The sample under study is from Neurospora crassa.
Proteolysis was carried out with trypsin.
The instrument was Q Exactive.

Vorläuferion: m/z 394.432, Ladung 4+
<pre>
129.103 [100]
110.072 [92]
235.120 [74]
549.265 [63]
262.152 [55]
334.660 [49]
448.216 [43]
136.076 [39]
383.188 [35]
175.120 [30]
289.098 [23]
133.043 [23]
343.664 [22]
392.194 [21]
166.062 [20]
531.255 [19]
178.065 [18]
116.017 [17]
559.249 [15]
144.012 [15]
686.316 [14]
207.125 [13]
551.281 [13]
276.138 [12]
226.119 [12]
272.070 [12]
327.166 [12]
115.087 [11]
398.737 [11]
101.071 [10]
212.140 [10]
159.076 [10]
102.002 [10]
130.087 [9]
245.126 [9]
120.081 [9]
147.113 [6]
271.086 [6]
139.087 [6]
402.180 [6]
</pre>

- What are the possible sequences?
  C(+57.02)QIM(+15.99)KDPHTGESR - 0.99

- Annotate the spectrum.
  y1	175.120
y2	262.152
y4	448.216
y5	549.265
y6	686.316
y6++	343.664
y7++	392.194
b2	289.098
b3	402.180
y2-NH3	245.126
y5-H2O	531.255
y6-H2O++	334.660
y7-H2O++	383.188
b2-H2O	271.086
b2-NH3	272.070
a1	133.043
TG internal	159.076
PH-CO internal	207.125
PH internal	235.120
M(+15.99)K internal	276.138
imm. Q	101.071
imm. H	110.072

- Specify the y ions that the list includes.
  y1, y2, y4, y5, y6 and y7.

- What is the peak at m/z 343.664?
  Ion y6++ is the peak at m/z 343.664: the last 6 residues (HTGESR), charge 2+.

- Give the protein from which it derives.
  RRM domain-containing protein (NCU04164, V5IPH9), residues 103 to 115.

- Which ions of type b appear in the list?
  b2 and b3.